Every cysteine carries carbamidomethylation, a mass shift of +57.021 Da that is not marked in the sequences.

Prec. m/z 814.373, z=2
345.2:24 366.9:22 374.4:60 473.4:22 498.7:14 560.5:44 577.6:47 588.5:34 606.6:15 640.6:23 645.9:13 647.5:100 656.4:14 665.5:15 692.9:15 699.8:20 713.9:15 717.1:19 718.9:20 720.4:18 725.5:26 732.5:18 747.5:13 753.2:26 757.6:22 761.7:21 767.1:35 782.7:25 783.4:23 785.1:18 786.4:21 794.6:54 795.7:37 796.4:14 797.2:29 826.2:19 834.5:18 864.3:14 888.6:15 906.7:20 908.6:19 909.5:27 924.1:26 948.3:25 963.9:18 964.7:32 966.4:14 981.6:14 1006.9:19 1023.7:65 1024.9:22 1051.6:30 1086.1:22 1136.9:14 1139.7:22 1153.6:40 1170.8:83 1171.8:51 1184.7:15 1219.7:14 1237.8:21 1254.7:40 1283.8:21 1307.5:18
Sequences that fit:
#1 NDN(+0.98)LFDNFSSVAQR, 80%
#2 N(+0.98)DNLFDNFSSVAQR, 15%
These differ only in where the modification sits.
Species: Arabidopsis thaliana
Observed mass: 1626.731 Da
Fragment ions (top candidate): {"647.5": "y6", "1170.8": "y10", "1023.7": "y9", "374.4": "y3", "794.6": "y7", "1171.8": "y10 M+1", "560.5": "y5", "1254.7": "b11", "588.5": "b5-NH3", "1051.6": "b9-NH3", "345.2": "b3", "473.4": "y4", "757.6": "y13^2", "1024.9": "y9 M+1", "1283.8": "y11", "908.6": "y8", "720.4": "b6", "834.5": "b7", "981.6": "b8"}

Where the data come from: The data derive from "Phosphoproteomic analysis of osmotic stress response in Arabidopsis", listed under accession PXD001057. The sample comes from Arabidopsis thaliana. Experimental condition: strain: Columbia-0; genotype: wild type; time: 10 d growth, 5 min treatment; medium: modified Murashige and Skoog liquid medium with 1% sucrose; extract: soluble fraction, phosphopeptides enriched by TiO2; fraction: SCX fraction 6. Run on LTQ Orbitrap. Expect fragment mass errors of up to 0.5 m/z.